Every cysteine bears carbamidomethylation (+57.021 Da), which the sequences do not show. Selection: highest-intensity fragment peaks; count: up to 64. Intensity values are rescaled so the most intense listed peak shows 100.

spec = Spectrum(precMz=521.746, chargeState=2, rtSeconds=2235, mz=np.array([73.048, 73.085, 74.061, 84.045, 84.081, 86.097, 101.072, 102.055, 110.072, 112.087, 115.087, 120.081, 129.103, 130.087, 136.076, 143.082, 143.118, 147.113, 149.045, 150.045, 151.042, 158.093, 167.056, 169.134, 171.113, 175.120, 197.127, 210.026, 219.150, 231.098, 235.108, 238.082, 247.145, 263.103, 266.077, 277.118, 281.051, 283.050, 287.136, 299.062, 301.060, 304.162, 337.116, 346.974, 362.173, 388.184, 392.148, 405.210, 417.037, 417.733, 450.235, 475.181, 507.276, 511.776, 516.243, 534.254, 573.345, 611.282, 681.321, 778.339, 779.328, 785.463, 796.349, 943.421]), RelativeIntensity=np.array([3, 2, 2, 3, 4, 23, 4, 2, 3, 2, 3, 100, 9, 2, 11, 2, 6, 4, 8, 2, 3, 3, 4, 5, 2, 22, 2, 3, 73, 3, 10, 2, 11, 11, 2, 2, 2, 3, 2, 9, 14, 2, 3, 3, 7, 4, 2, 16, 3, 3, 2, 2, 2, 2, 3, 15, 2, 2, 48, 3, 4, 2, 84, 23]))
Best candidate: VFDFETER 0.99
Modified residues: none; Elemental formula: C47H67N11O16; Calculated mass: 1041.4767 Da; Share of listed intensity explained: 74%; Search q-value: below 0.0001; Precursor neutral mass: 1041.477 Da; Order not shown by the fragments: none
Fragment annotation: 74.061 (imm T); 84.045 (imm E-H2O); 102.055 (imm E); 112.087 (imm R-NH3); 120.081 (imm F); 158.093 (y1-NH3); 175.120 (y1); 219.150 (a2); 231.098 (internal ET); 235.108 (internal FD-CO); 247.145 (b2); 263.103 (internal FD); 277.118 (internal FE); 287.136 (y2-NH3); 304.162 (y2); 362.173 (b3); 388.184 (y3-NH3); 392.148 (internal DFE); 405.210 (y3); 516.243 (y4-H2O); 534.254 (y4); 681.321 (y5); 778.339 (y6-H2O); 779.328 (y6-NH3); 796.349 (y6); 943.421 (y7)

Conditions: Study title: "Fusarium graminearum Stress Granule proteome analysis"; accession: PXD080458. Source species: Fusarium graminearum. The sample: extract: stress granule-enriched fraction. Digestion: trypsin. Measured on Q Exactive.